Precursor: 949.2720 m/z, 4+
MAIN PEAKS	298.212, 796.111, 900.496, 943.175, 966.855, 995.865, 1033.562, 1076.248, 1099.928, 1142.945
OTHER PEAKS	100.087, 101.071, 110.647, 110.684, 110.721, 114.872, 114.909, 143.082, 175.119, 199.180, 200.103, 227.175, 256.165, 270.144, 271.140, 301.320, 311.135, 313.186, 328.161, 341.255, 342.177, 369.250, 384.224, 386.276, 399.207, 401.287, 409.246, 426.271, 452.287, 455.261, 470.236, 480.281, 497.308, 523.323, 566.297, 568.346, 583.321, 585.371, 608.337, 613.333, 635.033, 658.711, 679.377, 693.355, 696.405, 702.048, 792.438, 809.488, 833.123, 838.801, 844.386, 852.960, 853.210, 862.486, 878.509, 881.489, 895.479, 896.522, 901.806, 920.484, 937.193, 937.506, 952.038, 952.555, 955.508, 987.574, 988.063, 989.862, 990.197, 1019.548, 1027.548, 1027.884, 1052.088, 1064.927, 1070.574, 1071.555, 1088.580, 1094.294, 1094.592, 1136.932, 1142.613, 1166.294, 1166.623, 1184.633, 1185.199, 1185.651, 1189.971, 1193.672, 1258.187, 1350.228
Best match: ILAAQAQLSAQGGAQPSVEAPAPPRPTATQLTRDLLR [confident]
Modifications: none
Elemental formula: C164H277N51O52
Theoretical neutral mass: 3793.0599 Da
Precursor mass error: -0.3 ppm
Explained intensity: 71%
Backbone bonds with an ion: 18 of 36
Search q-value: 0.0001
From protein: Mitochondrial glutamate carrier 1 (Slc25a22, Q9D6M3)
Taxon: Mus musculus
Neutral mass: 3793.059 Da
Order not fixed by the main ion series: G13-A14, P16-V18, P21-D34
Fragment matches:
101.071	imm Q
143.082	int(AA)
175.119	y1
199.180	a2
200.103	int(AQ)
227.175	b2
256.165	int(LAA)
270.144	int(PTA)
271.140	int(AAQ)
298.212	b3
313.186	int(AQL)
328.161	int(QAQ)
341.255	a4
342.177	int(AAQA)
369.250	b4
384.224	int(LAAQ)
401.287	y3
480.281	b5-NH3
497.308	b5
568.346	b6
635.033	y17^3
658.711	y18^3
679.377	b7-NH3
696.405	b7
796.111	y22^3
809.488	b8
838.801	y23^3
878.509	b9-H2O
881.489	y25^3
896.522	b9
900.496	y26^3
943.175	y27^3
952.038	y17^2
966.855	y28^3
987.574	y18^2
995.865	y29^3
1033.562	y30^3
1052.088	y19^2
1076.248	y31^3
1099.928	y32^3
1142.613	y33^3
1142.945	y33^3 M+1
1166.294	y34^3
1166.623	y34^3 M+1
1189.971	y35^3
1193.672	y22^2
1350.228	y26^2

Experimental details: The sample was prepared from Mus musculus. Recorded for this sample: strain: C57BL/10J; extract: SDS lysate, MED FASP LysC and trypsin digest. The proteins had been digested by trypsin. Mass spectrometer: Q Exactive HF. Fragmentation method: HCD.